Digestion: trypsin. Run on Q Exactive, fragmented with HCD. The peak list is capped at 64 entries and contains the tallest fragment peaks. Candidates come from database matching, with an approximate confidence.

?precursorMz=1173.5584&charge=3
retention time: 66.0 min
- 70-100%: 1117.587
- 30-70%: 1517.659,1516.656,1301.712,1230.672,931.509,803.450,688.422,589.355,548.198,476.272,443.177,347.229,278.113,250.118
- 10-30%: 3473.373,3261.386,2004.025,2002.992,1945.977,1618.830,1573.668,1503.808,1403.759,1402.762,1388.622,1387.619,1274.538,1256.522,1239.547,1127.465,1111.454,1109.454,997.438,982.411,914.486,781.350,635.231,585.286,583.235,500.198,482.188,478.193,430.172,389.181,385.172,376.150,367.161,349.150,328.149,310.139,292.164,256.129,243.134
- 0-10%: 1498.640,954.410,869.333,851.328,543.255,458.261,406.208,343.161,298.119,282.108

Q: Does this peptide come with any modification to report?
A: Nope.

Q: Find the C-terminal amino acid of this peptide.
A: K (lysine).

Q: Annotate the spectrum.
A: 347.229 -> y3 +LSK; 476.272 -> y4 +E; 589.355 -> y5 +L; 688.422 -> y6 +V; 803.450 -> y7 +D; 931.509 -> y8 +Q; 1117.587 -> y9 +W; 1230.672 -> y10 +L; 1301.712 -> y11 +A; 1402.762 -> y12 +T; 1503.808 -> y13 +T; 1618.830 -> y14 +D; 1945.977 -> y17 +PTE; 2002.992 -> y18 +G; 278.113 -> b2 +NY; 406.208 -> b3 +K; 781.350 -> b6 +PYD; 1127.465 -> b10; 1274.538 -> b11 +F; 1387.619 -> b12 +L; 1516.656 -> b13 +E; 1573.668 -> b14 +G; 458.261 -> y4-H2O; 914.486 -> y8-NH3; 389.181 -> b3-NH3; 1109.454 -> b10-H2O; 1256.522 -> b11-H2O; 1498.640 -> b13-H2O; 250.118 -> a2; 243.134 -> LE internal; 256.129 -> GPT internal; 292.164 -> YK internal; 310.139 -> PTE-H2O internal; 328.149 -> PTE internal; 343.161 -> QDV internal; 376.150 -> PYD internal; 385.172 -> EGPT internal; 430.172 -> WQD internal; 443.177 -> PTED internal; 543.255 -> LWQD internal; 548.198 -> PYDGD internal; 635.231 -> PYDGDS internal; 1388.622 -> b12 13C; 1403.759 -> y12 13C; 1517.659 -> b13 13C

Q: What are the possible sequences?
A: NYKPYDGDSSFLEGPTEDTTALWQDVLELSK
Chance of being right: 99%
Competing matches: -

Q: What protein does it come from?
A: Formate acetyltransferase (pflB, C7G8N9), residues 47 to 77.